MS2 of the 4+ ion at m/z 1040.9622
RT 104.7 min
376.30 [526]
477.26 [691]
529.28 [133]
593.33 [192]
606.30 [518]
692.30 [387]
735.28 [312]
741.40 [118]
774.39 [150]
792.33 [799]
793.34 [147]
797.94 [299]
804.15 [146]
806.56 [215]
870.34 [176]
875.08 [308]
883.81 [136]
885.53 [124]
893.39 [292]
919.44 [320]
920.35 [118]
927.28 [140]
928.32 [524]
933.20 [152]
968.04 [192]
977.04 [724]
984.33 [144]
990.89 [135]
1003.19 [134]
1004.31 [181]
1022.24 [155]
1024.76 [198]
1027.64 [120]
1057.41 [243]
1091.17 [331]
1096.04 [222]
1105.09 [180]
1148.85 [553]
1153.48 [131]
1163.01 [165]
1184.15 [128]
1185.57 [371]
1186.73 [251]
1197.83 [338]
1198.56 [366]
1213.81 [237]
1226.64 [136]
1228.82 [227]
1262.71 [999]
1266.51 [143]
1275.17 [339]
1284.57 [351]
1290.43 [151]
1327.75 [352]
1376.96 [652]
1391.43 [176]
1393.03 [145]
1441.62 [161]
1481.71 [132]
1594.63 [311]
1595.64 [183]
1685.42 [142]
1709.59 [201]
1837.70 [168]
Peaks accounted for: y1+ (376.30), y2+ (477.26), y3+ (606.30), y4+ (735.28), y5+ (792.33), y6+ (893.39), y13++ (883.81), y15++ (990.89), y17++ (1105.09), y18++ (1163.01), y19++ (1226.64), b6+ (928.32), b7+ (1057.41), b7++ (529.28), b8+ (1185.57), b8++ (593.33), b10+ (1481.71), b10++ (741.40), b11+ (1594.63), b11++ (797.94), b12+ (1709.59), b13+ (1837.70), b13++ (919.44), b14++ (977.04), b16++ (1091.17), b19++ (1262.71), b21++ (1376.96), b26++ (1685.42), y5-H2O+ (774.39), y17-H2O++ (1096.04), y18-H2O++ (1153.48), y20-H2O++ (1275.17), b10-H3PO4++ (692.30), b12-H3PO4++ (806.56), b13-H3PO4++ (870.34), b15-H3PO4++ (984.33), b19-H3PO4++ (1213.81), b21-H3PO4++ (1327.75), b17++ or b18-H3PO4++ (1148.85), b18++ or y26+++ (1197.83), y5+ isotope (793.34), b8+ isotope (1186.73), b11+ isotope (1595.64)
Leading candidate: [Acetyl]-ADIDNK[TMT6plex]EQS[Phospho]ELDQDLDDVEEVEEEETGEETK[TMT6plex] (confidence 0.99)
Mods: acetylation on the N-terminus, a TMT 6/10/11-plex tag on K6, phosphorylation on S9 and a TMT 6/10/11-plex tag on K31
Elemental formula: C162[13C]8H269N38[15N]2O78P
Theoretical neutral mass: 4159.8259 Da
Share of listed intensity explained: 78%
Bond coverage: 18 of 30
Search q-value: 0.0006
Protein match: Nucleosome assembly protein 1-like 1 (NAP1L1, P55209)
Protein positions: 2-32
Residues whose order the peaks leave open: A1-K6, S9-E10, L15-D16, D17-V18, E20-V21

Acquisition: The sample was obtained from Homo sapiens. The proteins were cleaved with trypsin. Instrument and fragmentation method: Orbitrap Fusion Lumos, CID. The fragment scans are low resolution (about ±0.5 m/z).